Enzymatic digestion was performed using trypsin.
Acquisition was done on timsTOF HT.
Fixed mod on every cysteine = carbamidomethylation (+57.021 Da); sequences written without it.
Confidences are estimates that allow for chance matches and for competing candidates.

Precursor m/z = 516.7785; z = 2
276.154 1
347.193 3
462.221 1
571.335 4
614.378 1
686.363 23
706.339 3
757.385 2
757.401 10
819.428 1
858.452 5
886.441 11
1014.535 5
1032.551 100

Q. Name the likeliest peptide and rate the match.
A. GRLPFDAEK
Chance of being right: 99%

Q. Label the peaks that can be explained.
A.
mz,ion
276.154,y2
347.193,y3
462.221,y4
571.335,b5
686.363,b6
706.339,y6
757.401,b7
819.428,y7
858.452,a8
886.441,b8
1032.551,p

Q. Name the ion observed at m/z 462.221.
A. m/z 462.221 corresponds to y4, i.e. the last 4 residues (DAEK), charge 1+.